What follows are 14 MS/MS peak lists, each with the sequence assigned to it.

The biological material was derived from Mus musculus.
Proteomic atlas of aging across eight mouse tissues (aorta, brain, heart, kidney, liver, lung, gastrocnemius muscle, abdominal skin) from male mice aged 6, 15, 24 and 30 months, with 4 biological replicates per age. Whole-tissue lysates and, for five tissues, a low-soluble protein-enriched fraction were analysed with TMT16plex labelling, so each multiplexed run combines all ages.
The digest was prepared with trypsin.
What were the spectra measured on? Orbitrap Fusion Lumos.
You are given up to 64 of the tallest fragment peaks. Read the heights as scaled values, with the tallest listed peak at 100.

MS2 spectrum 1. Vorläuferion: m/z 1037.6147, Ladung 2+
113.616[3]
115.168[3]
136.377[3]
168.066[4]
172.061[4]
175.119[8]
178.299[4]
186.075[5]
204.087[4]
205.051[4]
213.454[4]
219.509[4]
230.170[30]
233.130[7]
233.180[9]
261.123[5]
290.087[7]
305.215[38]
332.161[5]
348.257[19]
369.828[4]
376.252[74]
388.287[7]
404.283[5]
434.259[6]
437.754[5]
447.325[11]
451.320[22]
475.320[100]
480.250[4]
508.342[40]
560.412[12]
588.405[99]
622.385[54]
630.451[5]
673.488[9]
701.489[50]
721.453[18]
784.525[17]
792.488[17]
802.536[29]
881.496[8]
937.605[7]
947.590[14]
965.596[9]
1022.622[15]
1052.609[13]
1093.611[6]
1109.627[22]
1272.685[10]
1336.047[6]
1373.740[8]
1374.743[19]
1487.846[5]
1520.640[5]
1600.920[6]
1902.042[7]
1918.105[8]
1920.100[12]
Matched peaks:
233.130	int(PY-28)
261.123	int(PY)
305.215	cleaved tag
332.161	int(PYA)
348.257	a1
376.252	b1
447.325	a2
451.320	y1
475.320	b2
508.342	y2
560.412	a3
588.405	b3
622.385	y3
701.489	b4
721.453	y4
784.525	b5-18
792.488	y5
802.536	b5
937.605	a6
947.590	b6-18
965.596	b6
1022.622	b7
1052.609	y7
1109.627	y8
1272.685	y9
1373.740	y10
Peptide candidates:
1) (+304.21)-AVLITYGPYAVNGK(+304.21) | 99%
Molecular formula: C85[13C]14H158N18[15N]4O25 | Calculated monoisotopic mass: 2073.2120 Da | Matched intensity: 76%

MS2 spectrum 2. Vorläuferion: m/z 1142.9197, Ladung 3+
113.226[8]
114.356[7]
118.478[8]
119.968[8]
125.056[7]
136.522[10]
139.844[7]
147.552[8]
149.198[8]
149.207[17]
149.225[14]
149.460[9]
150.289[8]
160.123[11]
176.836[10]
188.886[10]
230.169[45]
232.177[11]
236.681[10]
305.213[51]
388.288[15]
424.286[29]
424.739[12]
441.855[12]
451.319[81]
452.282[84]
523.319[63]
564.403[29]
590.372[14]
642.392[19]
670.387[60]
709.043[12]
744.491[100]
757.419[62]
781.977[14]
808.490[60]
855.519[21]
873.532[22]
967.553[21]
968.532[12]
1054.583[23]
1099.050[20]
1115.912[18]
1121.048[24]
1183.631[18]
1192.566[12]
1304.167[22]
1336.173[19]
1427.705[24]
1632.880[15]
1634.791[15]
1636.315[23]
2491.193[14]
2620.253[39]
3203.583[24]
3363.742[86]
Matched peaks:
305.213	cleaved tag
424.286	a1
451.319	y1
452.282	b1
523.319	b2
564.403	y2
642.392	a3
670.387	b3
744.491	y4-64
757.419	b4
808.490	y4
873.532	y5-64
967.553	b6
1054.583	b7
1183.631	b8
1427.705	b10
Peptide candidates:
1) (+304.21)-FAFSPLSEEDEEDEQK(+304.21)EPM(+15.99)LK(+304.21) | 99%
Molecular formula: C133[13C]21H239N27[15N]6O51S | Calculated monoisotopic mass: 3425.7370 Da | Matched intensity: 53%

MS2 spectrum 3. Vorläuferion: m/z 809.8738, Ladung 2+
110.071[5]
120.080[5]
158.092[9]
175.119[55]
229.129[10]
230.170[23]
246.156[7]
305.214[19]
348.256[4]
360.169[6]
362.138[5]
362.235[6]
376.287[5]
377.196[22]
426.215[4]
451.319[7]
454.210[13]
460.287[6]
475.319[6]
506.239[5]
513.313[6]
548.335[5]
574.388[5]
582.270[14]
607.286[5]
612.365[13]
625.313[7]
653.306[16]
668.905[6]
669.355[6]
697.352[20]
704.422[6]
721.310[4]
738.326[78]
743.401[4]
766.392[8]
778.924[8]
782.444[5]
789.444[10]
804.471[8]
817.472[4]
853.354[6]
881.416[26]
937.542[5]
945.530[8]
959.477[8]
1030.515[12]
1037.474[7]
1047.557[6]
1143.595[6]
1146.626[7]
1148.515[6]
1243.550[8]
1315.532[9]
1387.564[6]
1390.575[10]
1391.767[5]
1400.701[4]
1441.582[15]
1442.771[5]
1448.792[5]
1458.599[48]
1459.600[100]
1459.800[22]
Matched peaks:
158.092	y1-17
175.119	y1
229.129	y2-17
246.156	y2
305.214	cleaved tag
360.169	y3-17
362.138	int(MTE)
377.196	y3
426.215	a1
454.210	b1
506.239	y4
582.270	b2
607.286	y5
625.313	a3
653.306	b3
738.326	y6
766.392	b4
853.354	y7
881.416	b5
1037.474	y9
1148.515	y10-17
Peptide candidates:
1) [+304.2071]-C[+45.9877]QALDMTEMAR | 90%

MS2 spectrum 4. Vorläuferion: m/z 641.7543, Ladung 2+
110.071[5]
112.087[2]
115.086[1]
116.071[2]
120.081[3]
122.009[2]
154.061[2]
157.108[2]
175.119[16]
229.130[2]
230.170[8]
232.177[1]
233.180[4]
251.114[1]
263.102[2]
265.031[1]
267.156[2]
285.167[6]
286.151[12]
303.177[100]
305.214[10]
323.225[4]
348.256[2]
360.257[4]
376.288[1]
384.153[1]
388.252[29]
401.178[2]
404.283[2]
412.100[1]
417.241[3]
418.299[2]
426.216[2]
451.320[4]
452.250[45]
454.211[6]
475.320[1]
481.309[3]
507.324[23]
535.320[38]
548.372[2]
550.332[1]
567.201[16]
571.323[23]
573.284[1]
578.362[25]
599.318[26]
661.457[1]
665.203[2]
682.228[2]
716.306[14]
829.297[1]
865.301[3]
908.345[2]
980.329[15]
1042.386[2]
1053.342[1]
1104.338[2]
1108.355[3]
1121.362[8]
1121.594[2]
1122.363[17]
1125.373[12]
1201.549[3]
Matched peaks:
112.087	R-17 immonium
120.081	F immonium
157.108	y1-18
175.119	y1
285.167	y2-18
286.151	y2-17
303.177	y2
305.214	cleaved tag
401.178	y3-17
412.100	int(FDC[+45.9877])
426.216	a1
454.211	b1
567.201	y4
573.284	a2
665.203	y5-17
682.228	y5
716.306	b3
829.297	y6
865.301	b4
980.329	b5
Peptide candidates:
1) [+304.2071]-C[+45.9877]FDC[+45.9877]DQR | 90%

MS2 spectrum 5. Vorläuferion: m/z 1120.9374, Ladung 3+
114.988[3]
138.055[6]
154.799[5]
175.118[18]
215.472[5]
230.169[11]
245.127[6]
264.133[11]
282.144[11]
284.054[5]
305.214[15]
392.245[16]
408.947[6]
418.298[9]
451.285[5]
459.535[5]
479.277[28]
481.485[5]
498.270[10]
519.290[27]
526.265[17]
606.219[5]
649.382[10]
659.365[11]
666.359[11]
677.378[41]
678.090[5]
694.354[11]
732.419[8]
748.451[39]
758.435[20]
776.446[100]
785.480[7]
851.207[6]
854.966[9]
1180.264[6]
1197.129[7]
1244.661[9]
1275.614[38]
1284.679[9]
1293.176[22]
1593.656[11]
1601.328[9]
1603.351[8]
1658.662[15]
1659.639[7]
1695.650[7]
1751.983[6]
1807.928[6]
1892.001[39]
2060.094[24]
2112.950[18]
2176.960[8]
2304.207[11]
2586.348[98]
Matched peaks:
175.118	y1
245.127	int(PF)
264.133	int(PPS-18)
282.144	int(PPS)
305.214	cleaved tag
392.245	b1
451.285	a2
479.277	b2
526.265	int(PPSPF)
649.382	a4
659.365	b4-18
677.378	b4
748.451	a5
758.435	b5-18
776.446	b5
785.480	int(PAPSK(+304.21))
1244.661	y21^2
1275.614	y12
1293.176	y22^2
1892.001	y15
2060.094	y17
2304.207	y19
Peptide candidates:
1) (+304.21)-SSPTVPPSPFPAPSK(+304.21)PSATSATQELDR | 90%
Molecular formula: C136[13C]14H240N34[15N]4O48 | Calculated monoisotopic mass: 3359.7858 Da | Matched intensity: 58%

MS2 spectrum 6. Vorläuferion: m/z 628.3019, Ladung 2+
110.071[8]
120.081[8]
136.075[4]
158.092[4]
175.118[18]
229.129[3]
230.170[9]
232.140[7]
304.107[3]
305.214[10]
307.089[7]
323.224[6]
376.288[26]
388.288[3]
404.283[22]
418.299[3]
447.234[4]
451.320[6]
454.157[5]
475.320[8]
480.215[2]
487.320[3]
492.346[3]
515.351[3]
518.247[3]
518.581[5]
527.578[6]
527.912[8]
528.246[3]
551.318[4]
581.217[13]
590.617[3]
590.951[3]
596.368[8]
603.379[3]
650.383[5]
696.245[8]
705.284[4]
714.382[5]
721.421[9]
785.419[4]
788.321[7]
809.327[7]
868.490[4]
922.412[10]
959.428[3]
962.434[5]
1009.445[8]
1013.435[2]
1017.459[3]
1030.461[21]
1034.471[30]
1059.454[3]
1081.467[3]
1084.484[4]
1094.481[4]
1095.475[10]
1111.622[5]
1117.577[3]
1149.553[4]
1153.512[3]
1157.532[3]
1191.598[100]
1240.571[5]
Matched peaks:
120.081	F immonium
136.075	Y immonium
158.092	y1-17
175.118	y1
305.214	cleaved tag
307.089	y2-17
376.288	a1
404.283	b1
454.157	y3-17
487.320	b2-64
551.318	b2
650.383	b3-64
705.284	y5
714.382	b3
721.421	b4-64
785.419	b4
788.321	y6-64
868.490	b5-64
Peptide candidates:
1) [+304.2071]-VM[+15.9949]YAFC[+45.9877]R | 90%

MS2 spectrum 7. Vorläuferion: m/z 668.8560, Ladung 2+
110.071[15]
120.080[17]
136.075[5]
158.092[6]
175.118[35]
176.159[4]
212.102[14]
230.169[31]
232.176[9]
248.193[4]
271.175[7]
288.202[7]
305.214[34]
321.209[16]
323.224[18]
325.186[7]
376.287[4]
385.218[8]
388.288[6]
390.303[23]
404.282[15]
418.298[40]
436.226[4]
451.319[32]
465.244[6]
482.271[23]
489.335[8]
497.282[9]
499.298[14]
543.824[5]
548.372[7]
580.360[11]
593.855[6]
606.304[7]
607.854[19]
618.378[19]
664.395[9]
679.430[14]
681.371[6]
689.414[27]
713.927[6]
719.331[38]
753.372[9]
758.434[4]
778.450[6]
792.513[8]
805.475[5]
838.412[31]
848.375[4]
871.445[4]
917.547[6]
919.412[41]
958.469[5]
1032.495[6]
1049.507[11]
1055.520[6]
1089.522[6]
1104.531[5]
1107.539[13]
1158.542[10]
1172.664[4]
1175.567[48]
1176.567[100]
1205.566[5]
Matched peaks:
158.092	y1-17
175.118	y1
271.175	y2-17
288.202	y2
305.214	cleaved tag
325.186	int(PNI)
385.218	y3-17
390.303	a1
418.298	b1
482.271	y4-17
489.335	b2
499.298	y4
618.378	b3
689.414	b4
719.331	y6
838.412	b5
848.375	y7
919.412	y8
1049.507	b7
Peptide candidates:
1) [+304.2071]-IAEAC[+45.9877]PNIR | 90%

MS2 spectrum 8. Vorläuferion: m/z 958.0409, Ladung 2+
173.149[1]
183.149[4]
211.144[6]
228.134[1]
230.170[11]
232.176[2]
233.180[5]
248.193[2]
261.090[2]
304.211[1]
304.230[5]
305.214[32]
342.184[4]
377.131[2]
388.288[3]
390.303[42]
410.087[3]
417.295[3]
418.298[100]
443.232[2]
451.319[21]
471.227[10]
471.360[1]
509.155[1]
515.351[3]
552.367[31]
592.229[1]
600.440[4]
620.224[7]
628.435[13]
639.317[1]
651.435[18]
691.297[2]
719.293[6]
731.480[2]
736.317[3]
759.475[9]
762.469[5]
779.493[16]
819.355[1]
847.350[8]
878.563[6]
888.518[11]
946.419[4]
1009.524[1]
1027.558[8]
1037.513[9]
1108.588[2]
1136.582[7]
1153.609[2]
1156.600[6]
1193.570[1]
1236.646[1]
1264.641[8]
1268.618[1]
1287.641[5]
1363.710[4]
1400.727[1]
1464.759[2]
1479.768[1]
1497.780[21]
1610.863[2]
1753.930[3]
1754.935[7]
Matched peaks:
183.149	int(PL-28)
211.144	int(PL)
228.134	int(VQ)
261.090	int(ME)
305.214	cleaved tag
342.184	int(PLM)
377.131	int(C[+45.9877]VQ)
390.303	a1
410.087	int(MEC[+45.9877])
418.298	b1
451.319	y1
471.227	int(PLME)
509.155	int(MEC[+45.9877]V)
515.351	b2
552.367	y2
600.440	a3
620.224	int(PLMEC[+45.9877])
628.435	b3
651.435	y3
719.293	int(PLMEC[+45.9877]V)
731.480	a4
759.475	b4
762.469	y4-17
779.493	y4
878.563	y5
888.518	b5
1009.524	a6
1027.558	y6
1037.513	b6
1108.588	a7
1136.582	b7
1156.600	y7
1236.646	a8
1264.641	b8
1287.641	y8
1363.710	b9
1400.727	y9
1464.759	b10
1479.768	y10-18
1497.780	y10
Peptide candidates:
1) [+304.2071]-LPLMEC[+45.9877]VQVTK[+304.2071] | 90%

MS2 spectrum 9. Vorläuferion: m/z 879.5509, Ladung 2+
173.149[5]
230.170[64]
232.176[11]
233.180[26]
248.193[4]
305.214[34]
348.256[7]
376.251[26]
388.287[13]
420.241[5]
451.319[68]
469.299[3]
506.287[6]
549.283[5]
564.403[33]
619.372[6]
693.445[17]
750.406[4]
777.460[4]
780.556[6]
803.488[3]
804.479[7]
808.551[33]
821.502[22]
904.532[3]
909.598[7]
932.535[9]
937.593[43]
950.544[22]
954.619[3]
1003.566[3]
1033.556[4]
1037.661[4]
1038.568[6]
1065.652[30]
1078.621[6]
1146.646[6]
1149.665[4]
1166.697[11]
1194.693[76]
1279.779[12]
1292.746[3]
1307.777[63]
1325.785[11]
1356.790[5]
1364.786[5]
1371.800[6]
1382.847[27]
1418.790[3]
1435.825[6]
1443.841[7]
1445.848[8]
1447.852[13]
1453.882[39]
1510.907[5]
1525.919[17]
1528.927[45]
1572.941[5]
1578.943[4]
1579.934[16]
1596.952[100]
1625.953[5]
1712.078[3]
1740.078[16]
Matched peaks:
305.214	cleaved tag
348.256	a1
376.251	b1
451.319	y1
564.403	y2
693.445	y3
780.556	a2
803.488	y4-18
804.479	y4-17
808.551	b2
821.502	y4
909.598	a3
932.535	y5-18
937.593	b3
950.544	y5
1037.661	a4
1065.652	b4
1166.697	a5
1194.693	b5
1279.779	a6
1307.777	b6
1382.847	y6
Peptide candidates:
1) (+304.21)-AK(+304.21)EQELK(+304.21) | 99%
Molecular formula: C60[13C]21H139N13[15N]6O22 | Calculated monoisotopic mass: 1757.0869 Da | Matched intensity: 52%

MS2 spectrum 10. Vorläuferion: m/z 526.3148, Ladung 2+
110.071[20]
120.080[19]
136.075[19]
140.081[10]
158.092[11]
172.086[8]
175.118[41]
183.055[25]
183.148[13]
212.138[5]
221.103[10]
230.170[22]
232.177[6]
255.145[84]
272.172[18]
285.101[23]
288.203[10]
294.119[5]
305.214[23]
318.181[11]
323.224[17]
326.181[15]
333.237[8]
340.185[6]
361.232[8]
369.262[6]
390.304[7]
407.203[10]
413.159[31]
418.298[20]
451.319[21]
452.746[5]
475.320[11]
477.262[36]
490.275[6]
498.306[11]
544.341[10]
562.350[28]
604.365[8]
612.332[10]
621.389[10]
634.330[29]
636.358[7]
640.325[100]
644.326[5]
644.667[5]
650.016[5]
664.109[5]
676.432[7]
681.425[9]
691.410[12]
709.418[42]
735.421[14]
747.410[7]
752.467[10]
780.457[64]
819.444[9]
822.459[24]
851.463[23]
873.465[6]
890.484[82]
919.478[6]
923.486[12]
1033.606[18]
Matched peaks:
120.080	F immonium
158.092	y1-17
175.118	y1
255.145	y2-17
272.172	y2
305.214	cleaved tag
326.181	y3-17
390.304	a1
418.298	b1
475.320	b2
490.275	y4
544.341	b3-18
562.350	b3
634.330	y6
681.425	a4
691.410	b4-18
709.418	b4
752.467	a5
780.457	b5
Peptide candidates:
1) (+304.21)-IGSFAPR | 99%
Molecular formula: C42[13C]7H79N11[15N]2O12 | Calculated monoisotopic mass: 1050.6147 Da | Matched intensity: 39%

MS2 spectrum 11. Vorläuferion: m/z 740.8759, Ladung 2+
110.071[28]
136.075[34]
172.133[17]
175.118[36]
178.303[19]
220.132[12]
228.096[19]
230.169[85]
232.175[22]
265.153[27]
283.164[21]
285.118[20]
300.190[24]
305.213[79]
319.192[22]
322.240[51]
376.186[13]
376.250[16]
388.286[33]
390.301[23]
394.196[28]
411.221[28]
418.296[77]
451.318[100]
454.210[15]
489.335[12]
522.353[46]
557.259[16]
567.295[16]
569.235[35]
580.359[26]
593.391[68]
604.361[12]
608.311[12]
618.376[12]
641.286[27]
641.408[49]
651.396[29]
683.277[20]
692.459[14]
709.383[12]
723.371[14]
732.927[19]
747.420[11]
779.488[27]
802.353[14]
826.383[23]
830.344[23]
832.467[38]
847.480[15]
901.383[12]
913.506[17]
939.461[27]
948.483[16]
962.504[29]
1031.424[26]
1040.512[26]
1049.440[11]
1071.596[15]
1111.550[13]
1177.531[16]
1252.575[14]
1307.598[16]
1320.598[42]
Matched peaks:
305.213	cleaved tag
451.318	y1
454.210	b1
569.235	b2
580.359	y2
651.396	y3
683.277	b3
802.353	a4
830.344	b4
901.383	b5
Peptide candidates:
1) [+304.2071]-C[+45.9877]DNFAEK[+304.2071] | 90%

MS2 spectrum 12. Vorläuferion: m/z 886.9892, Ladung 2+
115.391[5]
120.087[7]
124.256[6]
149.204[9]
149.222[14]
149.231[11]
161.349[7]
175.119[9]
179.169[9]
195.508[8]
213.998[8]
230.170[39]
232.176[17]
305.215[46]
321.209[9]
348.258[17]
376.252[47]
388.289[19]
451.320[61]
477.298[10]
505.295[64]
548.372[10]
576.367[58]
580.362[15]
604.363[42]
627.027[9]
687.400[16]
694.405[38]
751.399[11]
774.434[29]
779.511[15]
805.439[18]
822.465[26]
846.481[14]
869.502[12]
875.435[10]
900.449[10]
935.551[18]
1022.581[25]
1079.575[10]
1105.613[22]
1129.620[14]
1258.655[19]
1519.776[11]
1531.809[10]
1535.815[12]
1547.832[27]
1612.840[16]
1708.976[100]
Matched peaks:
305.215	cleaved tag
348.258	a1
376.252	b1
451.320	y1
477.298	a2
505.295	b2
576.367	a3
580.362	y2
604.363	b3
687.400	b4-64
694.405	y3
751.399	b4
774.434	b5-64
805.439	y4-17
822.465	y4
935.551	y5
1022.581	y6
1079.575	b7
1105.613	y7-64
1129.620	b8-64
1258.655	b9-64
Peptide candidates:
1) (+304.21)-AEVM(+15.99)SLQNEK(+304.21) | 99%
Molecular formula: C63[13C]14H131N15[15N]4O25S | Calculated monoisotopic mass: 1771.9635 Da | Matched intensity: 58%

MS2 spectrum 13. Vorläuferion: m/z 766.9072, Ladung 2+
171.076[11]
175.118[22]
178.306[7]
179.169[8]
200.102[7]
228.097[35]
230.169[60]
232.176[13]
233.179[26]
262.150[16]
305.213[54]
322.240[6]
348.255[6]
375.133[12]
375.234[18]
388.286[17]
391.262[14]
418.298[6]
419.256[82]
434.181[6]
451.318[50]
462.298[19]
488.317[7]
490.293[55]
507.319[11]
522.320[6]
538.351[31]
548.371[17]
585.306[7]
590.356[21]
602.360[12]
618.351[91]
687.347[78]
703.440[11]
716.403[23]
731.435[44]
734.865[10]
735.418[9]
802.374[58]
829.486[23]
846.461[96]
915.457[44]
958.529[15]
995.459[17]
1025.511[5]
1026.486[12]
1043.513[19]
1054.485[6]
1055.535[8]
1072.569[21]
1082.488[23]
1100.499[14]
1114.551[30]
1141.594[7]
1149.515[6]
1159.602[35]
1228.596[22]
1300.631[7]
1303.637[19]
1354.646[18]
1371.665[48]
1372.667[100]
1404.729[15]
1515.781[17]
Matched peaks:
200.102	int(AQ)
305.213	cleaved tag
391.262	a1
419.256	b1
451.318	y1
462.298	a2
490.293	b2
538.351	y2
590.356	a3
618.351	b3
687.347	y3
703.440	a4
731.435	b4
802.374	y4
846.461	b5
915.457	y5
995.459	b6
1025.511	y6-18
1026.486	y6-17
1043.513	y6
1082.488	b7
1114.551	y7
Peptide candidates:
1) [+304.2071]-NAQLDC[+45.9877]SK[+304.2071] | 90%

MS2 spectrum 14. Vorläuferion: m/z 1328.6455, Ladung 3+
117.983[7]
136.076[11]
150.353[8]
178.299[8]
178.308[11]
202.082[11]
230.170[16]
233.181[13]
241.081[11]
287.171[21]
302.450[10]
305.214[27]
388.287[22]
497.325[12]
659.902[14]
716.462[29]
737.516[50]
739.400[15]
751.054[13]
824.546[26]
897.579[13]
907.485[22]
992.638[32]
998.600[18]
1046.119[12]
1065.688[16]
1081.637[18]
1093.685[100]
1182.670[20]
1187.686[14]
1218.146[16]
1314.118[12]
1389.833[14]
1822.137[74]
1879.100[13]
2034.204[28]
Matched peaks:
136.076	Y immonium
202.082	int(SGG)
305.214	cleaved tag
659.902	b7^2
737.516	b1
824.546	b2
992.638	b4
1046.119	b12^2
1065.688	a5
1081.637	b13^2
1093.685	b5
1389.833	b8
1822.137	b9
2034.204	b11
Peptide candidates:
1) [+304.2071]-K[+304.2071]SPATPQAK[+304.2071]PDGAAGM[+15.9949]AAEEEEDEYSGGLC[+45.9877] | 90%